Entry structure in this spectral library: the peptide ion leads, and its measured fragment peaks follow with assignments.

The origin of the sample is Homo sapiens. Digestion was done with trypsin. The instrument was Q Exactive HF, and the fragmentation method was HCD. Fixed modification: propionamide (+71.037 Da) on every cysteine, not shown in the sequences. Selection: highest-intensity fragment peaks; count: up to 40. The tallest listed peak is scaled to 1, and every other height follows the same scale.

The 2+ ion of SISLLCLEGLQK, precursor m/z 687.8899
101.071 0.151 "imm Q"
102.055 0.091 "imm E"
110.072 0.272
120.081 0.460
129.102 0.304 "y1-H2O"
130.086 0.106 "y1-NH3"
136.076 0.293
143.118 0.082
147.113 0.186 "y1"
159.092 0.097
169.097 0.113
173.129 1.000 "a2"
175.119 0.249
183.150 0.088
187.144 0.256
199.180 0.135
201.123 0.534 "b2"
211.144 0.114
215.139 0.383 "internal LE-CO"
242.150 0.093 "internal LQ"
243.133 0.082 "internal LE"
258.146 0.090 "y2-NH3"
263.140 0.095
270.146 0.304 "b3-H2O"
288.160 0.190
288.204 0.098
296.198 0.074
328.225 0.111
383.231 0.220 "b4-H2O"
445.278 0.224 "y4"
483.740 0.090
574.321 0.201 "y5"
634.340 0.077
665.257 0.092
861.451 0.587 "y7"
966.465 0.401
974.534 0.342 "y8"
1087.619 0.079 "y9"
1174.655 0.320 "y10"
1247.636 0.126
P(correct): 99%

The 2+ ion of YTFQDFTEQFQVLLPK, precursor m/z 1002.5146
147.113 0.149 "y1"
165.102 0.126
192.102 0.080
221.128 0.071
226.155 0.123 "y2-H2O"
237.124 0.179 "a2"
244.093 0.096 "internal QD"
244.166 1.000 "y2"
247.108 0.242 "b2-H2O"
259.108 0.058
265.119 0.196 "b2"
276.135 0.280 "internal FQ"
357.251 0.313 "y3"
374.135 0.065
391.162 0.237 "internal FQD"
394.176 0.184 "b3-H2O"
429.212 0.076
470.333 0.209 "y4"
492.207 0.079 "internal TFQD"
569.400 0.094 "y5"
596.288 0.060
601.371 0.075
621.256 0.074
637.258 0.067 "b5-H2O"
655.268 0.106 "b5"
697.457 0.092 "y6"
844.540 0.148 "y7"
896.395 0.144
972.594 0.145 "y8"
995.451 0.072
996.435 0.061
1043.470 0.090
1101.638 0.194 "y9"
1108.532 0.081
1202.684 0.314 "y10"
1327.621 0.099
1349.744 0.198 "y11"
1464.777 0.349 "y12"
1474.687 0.148
1592.844 0.090 "y13"
P(correct): 99%

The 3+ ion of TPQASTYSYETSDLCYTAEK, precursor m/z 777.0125
175.118 0.155
223.107 0.192
226.118 0.158 "internal PQ"
258.144 0.184 "y2-H2O"
276.156 0.156 "y2"
293.112 0.182 "internal YE"
297.156 0.219 "internal PQA"
347.194 0.337 "y3"
398.202 0.192 "b4"
448.241 0.500 "y4"
485.232 0.155 "b5"
586.281 0.190 "b6"
611.303 0.516 "y5"
612.299 0.151
630.286 0.142
731.341 0.219 "b7-H2O"
749.352 0.249 "b7"
767.351 0.190 "y6-H2O"
771.036 0.167
785.350 1.000 "y6"
800.351 0.210
818.367 0.682 "b8-H2O"
836.377 0.374 "b8"
837.368 0.179
853.740 0.297
896.415 0.252
898.430 0.581 "y7"
902.477 0.146
963.421 0.145
981.425 0.196 "b9-H2O"
999.442 0.150 "b9"
1013.462 0.562 "y8"
1014.454 0.277
1024.494 0.178
1100.494 0.820 "y9"
1110.469 0.172 "b10-H2O"
1128.484 0.291 "b10"
1201.545 0.682 "y10"
1312.572 0.164 "y11-H2O"
1330.583 0.159 "y11"
P(correct): 95%

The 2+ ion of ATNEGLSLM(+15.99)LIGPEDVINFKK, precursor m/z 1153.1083
175.119 0.128
272.173 0.077
275.208 0.067 "y2"
422.279 0.064 "y3"
536.322 0.132 "y4"
558.295 0.068
638.285 0.062
649.409 0.095 "y5"
655.304 0.103 "b7-H2O"
748.479 0.139 "y6"
796.373 0.060
863.500 0.062 "y7"
915.430 0.060 "b9-H2O"
916.407 0.069 "b9-NH3"
933.432 0.072 "b9"
1001.511 0.061
1028.511 0.066 "b10-H2O"
1029.503 0.113 "b10-NH3"
1046.514 0.065 "b10"
1089.597 0.275 "y9"
1112.569 0.066
1121.614 0.119
1129.595 0.080 "y10-NH3"
1135.598 0.104
1136.581 0.069
1142.598 0.067 "b11-NH3"
1144.602 0.088 "parent-NH3^2"
1146.618 1.000 "y10"
1238.622 0.076
1239.108 0.142
1259.707 0.326 "y11"
1366.671 0.077
1372.794 0.222 "y12"
1409.677 0.068
1455.833 0.136 "y13-CH4SO"
1519.834 0.138 "y13"
1632.937 0.077 "y14"
1633.905 0.074
1655.934 0.113
1719.946 0.167 "y15"
P(correct): 99%

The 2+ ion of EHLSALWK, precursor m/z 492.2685
70.066 1.000
72.082 0.135
74.061 0.052
84.045 0.061 "imm E-H2O"
84.081 0.124 "imm K-NH3"
86.097 0.391 "imm L/I"
88.040 0.096
110.072 0.083 "imm H"
120.081 0.107
127.087 0.321
129.103 0.187 "y1-H2O"
130.087 0.086 "y1-NH3"
136.076 0.102
147.113 0.132 "y1"
155.082 0.193
159.092 0.116 "imm W"
173.129 0.186
175.119 0.215
199.180 0.070
201.124 0.081
221.104 0.065
249.099 0.155 "b2-H2O"
252.135 0.068
267.110 0.109 "b2"
333.194 0.089 "y2"
379.195 0.047
380.193 0.052 "b3"
411.186 0.052
427.747 0.051 "y7^2"
467.553 0.157
467.889 0.089
468.222 0.075
479.247 0.059
604.348 0.048 "y5"
652.298 0.095
700.826 0.395
717.432 0.116 "y6"
744.374 0.078
757.381 0.054
808.854 0.046
P(correct): 99%